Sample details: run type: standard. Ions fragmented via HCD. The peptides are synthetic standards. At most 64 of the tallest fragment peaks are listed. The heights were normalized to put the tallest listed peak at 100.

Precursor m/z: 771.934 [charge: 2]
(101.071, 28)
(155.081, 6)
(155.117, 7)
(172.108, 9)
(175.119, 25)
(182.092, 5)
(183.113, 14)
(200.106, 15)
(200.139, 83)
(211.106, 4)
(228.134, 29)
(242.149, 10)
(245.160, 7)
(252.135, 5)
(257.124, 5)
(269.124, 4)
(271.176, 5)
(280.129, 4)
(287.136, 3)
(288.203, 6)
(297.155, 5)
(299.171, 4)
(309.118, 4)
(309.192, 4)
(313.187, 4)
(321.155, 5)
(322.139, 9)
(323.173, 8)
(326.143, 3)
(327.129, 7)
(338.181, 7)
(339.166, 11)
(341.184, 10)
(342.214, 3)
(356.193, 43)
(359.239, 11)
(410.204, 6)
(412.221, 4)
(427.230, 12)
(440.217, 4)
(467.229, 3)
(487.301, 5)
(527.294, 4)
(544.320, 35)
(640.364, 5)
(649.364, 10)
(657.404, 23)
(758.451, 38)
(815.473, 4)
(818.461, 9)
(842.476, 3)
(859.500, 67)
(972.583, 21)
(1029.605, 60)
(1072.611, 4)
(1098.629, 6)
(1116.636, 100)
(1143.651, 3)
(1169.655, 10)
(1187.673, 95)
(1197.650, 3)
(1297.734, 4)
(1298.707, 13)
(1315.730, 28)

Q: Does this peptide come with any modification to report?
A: None.

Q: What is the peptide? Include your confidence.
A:
  NLQASGLTTLGQALR	0.99

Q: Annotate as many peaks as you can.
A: 175.12: y1 | 288.20: y2 | 359.24: y3 | 487.30: y4 | 544.32: y5 | 657.40: y6 | 758.45: y7 | 859.50: y8 | 972.58: y9 | 1029.61: y10 | 1116.64: y11 | 1187.67: y12 | 1315.73: y13 | 228.13: b2 | 356.19: b3 | 427.23: b4 | 271.18: y2-NH3 | 342.21: y3-NH3 | 527.29: y5-NH3 | 842.48: y8-NH3 | 1098.63: y11-H2O | 1169.66: y12-H2O | 1298.71: y13-NH3 | 649.36: y13-H2O^2 | 211.11: b2-NH3 | 338.18: b3-H2O | 339.17: b3-NH3 | 410.20: b4-NH3 | 200.14: a2 | 242.15: int(LQ) | 257.12: int(GQA) | 269.12: int(QAS-H2O) | 287.14: int(QAS) | 299.17: int(LGQ) | 313.19: int(LQA) | 101.07: imm. Q

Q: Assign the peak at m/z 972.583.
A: m/z: 972.583 | Ion: y9 | Description: the last 9 residues (LTTLGQALR), charge 1+

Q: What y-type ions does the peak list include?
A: y1, y2, y3, y4, y5, y6, y7, y8, y9, y10, y11, y12 and y13.

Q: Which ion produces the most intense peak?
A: Assignment for m/z 1116.636: y11, i.e. the last 11 residues (SGLTTLGQALR), charge 1+.